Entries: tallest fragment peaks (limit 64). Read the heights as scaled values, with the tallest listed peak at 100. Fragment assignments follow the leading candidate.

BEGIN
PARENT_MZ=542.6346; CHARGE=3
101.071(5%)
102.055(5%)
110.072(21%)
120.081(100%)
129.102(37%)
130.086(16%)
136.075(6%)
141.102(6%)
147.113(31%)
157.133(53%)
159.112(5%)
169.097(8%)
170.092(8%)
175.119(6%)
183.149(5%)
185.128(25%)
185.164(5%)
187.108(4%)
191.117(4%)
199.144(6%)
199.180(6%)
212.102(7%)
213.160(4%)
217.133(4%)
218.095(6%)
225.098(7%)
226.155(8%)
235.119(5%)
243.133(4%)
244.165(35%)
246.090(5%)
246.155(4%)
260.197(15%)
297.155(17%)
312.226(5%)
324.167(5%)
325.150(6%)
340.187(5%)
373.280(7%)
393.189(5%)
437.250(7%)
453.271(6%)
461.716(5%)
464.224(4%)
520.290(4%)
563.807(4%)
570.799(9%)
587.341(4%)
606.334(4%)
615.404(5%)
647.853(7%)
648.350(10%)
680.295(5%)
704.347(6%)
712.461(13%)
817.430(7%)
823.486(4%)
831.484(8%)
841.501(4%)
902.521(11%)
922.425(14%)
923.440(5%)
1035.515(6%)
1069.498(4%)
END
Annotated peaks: [(147.113, "y_1 +K"), (260.197, "y_2 +L"), (373.280, "y_3 +I"), (615.404, "y_5 +LE"), (831.484, "y_7 +TD"), (902.521, "y_8 +A"), (520.290, "y_9^2 +H"), (563.807, "y_10^2 +S"), (647.853, "y_12^2 +PA"), (185.128, "b_2 +AL"), (129.102, "y_1-18"), (130.086, "y_1-17"), (157.133, "a_2"), (141.102, "internal-PA-28"), (169.097, "internal-PA"), (225.098, "internal-SH"), (243.133, "internal-LE"), (393.189, "internal-PASH"), (464.224, "internal-PASHA"), (102.055, "imm E"), (110.072, "imm H"), (120.081, "imm F"), (648.350, "y_12^2 M+1")]
Best hit: ALFPASHATDLEILK
Probability correct: 0.99
Other candidates: n/a
Chemical formula: C75H120N18O22 | Calculated mass: 1624.8825 Da | Precursor mass error: -0.3 ppm | Cleavages seen: 10 of 14 | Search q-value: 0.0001 | Protein match: Pumilio domain-containing protein (NCU09380, Q7SCW4) | Residues: 443-457 | Protein's organism: Neurospora crassa | Measured neutral mass: 1624.882 Da

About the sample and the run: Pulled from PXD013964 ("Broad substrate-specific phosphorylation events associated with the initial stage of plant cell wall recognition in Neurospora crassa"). In terms of species, the sample is from Neurospora crassa. Experimental condition: strain: FGSC 2489; genotype: wild type; medium: Vogel's salts, pre-grown on 2% sucrose; treatment: glucomannodextrins; dose: 2 mM; time: 2 minute. The digesting enzyme was trypsin. For these measurements the instrument was Q Exactive.